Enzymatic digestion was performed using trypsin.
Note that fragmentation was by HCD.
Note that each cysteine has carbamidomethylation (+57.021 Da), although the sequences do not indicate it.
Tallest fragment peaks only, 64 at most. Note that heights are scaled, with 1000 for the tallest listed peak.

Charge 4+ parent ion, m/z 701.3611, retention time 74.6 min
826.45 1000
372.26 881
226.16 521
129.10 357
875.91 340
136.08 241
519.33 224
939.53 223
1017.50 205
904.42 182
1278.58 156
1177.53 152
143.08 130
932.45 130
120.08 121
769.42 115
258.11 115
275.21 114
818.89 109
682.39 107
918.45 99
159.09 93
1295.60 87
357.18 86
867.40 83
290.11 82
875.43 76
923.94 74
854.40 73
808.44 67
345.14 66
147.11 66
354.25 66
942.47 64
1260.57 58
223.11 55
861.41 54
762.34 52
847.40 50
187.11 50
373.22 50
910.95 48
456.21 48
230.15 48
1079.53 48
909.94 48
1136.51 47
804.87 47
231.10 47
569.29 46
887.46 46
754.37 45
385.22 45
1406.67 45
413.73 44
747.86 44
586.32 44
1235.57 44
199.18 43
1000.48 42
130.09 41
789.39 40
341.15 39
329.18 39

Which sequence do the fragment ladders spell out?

Precursor m/z 701.3611, charge 4+, neutral mass 2801.415 Da.

y ladder, read from the C-terminal end, beginning with water plus a proton (19.018):
y1 147.11: +128.09 = K
y2 275.21: +128.10 = K
y3 372.26: +97.05 = P
y4 519.33: +147.07 = F
y5 682.39: +163.06 = Y
y6 769.42: +87.03 = S
y7 826.45: +57.03 = G
y8 939.53: +113.08 = L/I
MH+ - last y ion: 1862.89 = a gap, left open

For the b series, read from the N-terminus and start from a proton (1.007):
b(n) 143.08: +142.07 = a gap consistent with A + A
b(n) 258.11: +115.03 = D
b(n) 357.18: +99.07 = V
b(n) 789.39: +432.21 = a gap, left open
b(n) 904.42: +115.03 = D
b(n) 1017.50: +113.08 = L/I
b(n) 1177.53: +160.03 = C(+57.02)
b(n) 1278.58: +101.05 = T
b(n) 1406.67: +128.09 = K

The complement of y 939.53 lies 457.23 from b 1406.67: a gap, left open

These steps get as far as <gap 142.07>DV<gap 432.21>DLCTK<gap 457.23>LGSYFPKK, leaving the gaps open. I and L are not distinguished.

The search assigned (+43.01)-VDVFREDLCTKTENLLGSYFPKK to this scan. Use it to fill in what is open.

(+43.01)-V accounts for the 142.07 gap (calc. 142.074).
FRE accounts for the 432.21 gap (calc. 432.212).
TENL accounts for the 457.23 gap (calc. 457.217).
Whole peptide: calculated 2801.406 Da, measured 2801.415.

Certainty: near certain
Assigned peaks: y1+ = 147.11; y2+ = 275.21; y3+ = 372.26; y4+ = 519.33; y5+ = 682.39; y6+ = 769.42; y6++ = 385.22; y7+ = 826.45; y7++ = 413.73; y8+ = 939.53; y22+++ = 887.46; b1+ = 143.08; b2+ = 258.11; b3+ = 357.18; b6+ = 789.39; b7+ = 904.42; b8+ = 1017.50; b9+ = 1177.53; b10+ = 1278.58; b11+ = 1406.67; b12++ = 754.37; b13++ = 818.89; b14++ = 875.91; b15++ = 932.45; y1-H2O+ = 129.10; y1-NH3+ = 130.09; y3-H2O+ = 354.25; y7-H2O+ = 808.44; b8-NH3+ = 1000.48; b10-H2O+ = 1260.57; b14-NH3++ = 867.40; b15-NH3++ = 923.94; a3+ = 329.18; int PK = 226.16; int TK = 230.15; int TE = 231.10; int TEN = 345.14; int FPK = 373.22; imm(F) = 120.08; imm(Y) = 136.08